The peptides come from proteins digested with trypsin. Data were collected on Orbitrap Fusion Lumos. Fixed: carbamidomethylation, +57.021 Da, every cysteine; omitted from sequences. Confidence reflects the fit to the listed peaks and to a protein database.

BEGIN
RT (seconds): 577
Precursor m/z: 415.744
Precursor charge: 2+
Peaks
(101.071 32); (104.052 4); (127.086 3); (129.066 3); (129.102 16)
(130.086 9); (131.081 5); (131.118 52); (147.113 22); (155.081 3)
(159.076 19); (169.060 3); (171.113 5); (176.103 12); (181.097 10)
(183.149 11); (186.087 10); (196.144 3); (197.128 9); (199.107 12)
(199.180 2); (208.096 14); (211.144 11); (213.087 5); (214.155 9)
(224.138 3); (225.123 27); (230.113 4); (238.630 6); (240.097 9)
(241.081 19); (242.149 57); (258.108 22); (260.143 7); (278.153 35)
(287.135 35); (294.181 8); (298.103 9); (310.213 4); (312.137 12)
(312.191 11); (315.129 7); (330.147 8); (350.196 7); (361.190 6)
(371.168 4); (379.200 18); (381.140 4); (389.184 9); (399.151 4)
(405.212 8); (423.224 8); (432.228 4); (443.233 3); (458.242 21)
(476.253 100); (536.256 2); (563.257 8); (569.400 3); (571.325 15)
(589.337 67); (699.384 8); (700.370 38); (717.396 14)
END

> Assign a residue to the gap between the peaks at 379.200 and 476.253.
The observed gap, 97.053, agrees with the residue mass of proline (P), 97.053.

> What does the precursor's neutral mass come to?
The neutral mass is 829.473 Da, from (m/z − 1.00728) × 2.

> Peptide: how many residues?
Length: 7 residues.

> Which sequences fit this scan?
LQLPTMK
Match probability: 0.99

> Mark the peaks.
y4 476.253
y5 589.337
b2 242.149
y6-NH3 700.370
y2 278.153
immonium Q 101.071
b2-NH3 225.123
y1 147.113
y4-H2O 458.242
y3 379.200
y1-H2O 129.102
y5-H2O 571.325
y6 717.396
PT internal 199.107
PTM-H2O internal 312.137
LP internal 211.144
LP-CO internal 183.149
LPT internal 312.191
PT-H2O internal 181.097
a2 214.155
y1-NH3 130.086
PTM internal 330.147
y6-H2O 699.384
LPT-H2O internal 294.181
y2-H2O 260.143
y6-H2O(2+) 350.196
y4(2+) 238.630
y3-H2O 361.190
PT-CO internal 171.113
immonium M 104.052
LPTM internal 443.233
b2-H2O 224.138